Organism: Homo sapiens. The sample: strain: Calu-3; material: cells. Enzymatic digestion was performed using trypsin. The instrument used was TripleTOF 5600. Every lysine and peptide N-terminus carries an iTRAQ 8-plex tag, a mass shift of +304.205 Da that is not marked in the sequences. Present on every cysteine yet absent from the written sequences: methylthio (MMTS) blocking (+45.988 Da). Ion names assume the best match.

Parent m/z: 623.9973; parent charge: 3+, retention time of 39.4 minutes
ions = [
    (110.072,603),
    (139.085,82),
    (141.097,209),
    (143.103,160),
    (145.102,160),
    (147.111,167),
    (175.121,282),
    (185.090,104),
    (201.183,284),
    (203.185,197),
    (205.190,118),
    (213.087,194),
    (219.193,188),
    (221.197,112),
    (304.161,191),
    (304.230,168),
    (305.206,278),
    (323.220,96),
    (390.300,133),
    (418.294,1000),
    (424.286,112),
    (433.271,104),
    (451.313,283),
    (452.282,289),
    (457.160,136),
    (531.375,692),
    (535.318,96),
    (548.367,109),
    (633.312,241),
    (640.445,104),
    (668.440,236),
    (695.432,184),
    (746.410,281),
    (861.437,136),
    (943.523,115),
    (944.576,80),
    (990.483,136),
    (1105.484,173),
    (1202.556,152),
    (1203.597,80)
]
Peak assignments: 110.072 [imm. H], 175.121 [y1], 185.090 [internal-PD-CO], 213.087 [internal-PD], 304.161 [y2], 390.300 [a1], 418.294 [b1], 457.160 [internal-PDED], 531.375 [b2], 633.312 [y5], 640.445 [a3], 668.440 [b3], 746.410 [y6], 861.437 [y7], 990.483 [y8], 1105.484 [y9], 1202.556 [y10]
ID: LIHPDEDISLEER
Posterior probability: 99%
PTMs: only the fixed ones
Intensity explained: 57%
Bonds covered: 10 of 12
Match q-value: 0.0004
Source protein: BUB3-interacting and GLEBS motif-containing protein ZNF207 (ZNF207, O43670)
Protein positions: 363-375
Organism: Homo sapiens
Order not shown by the fragments: S9-E11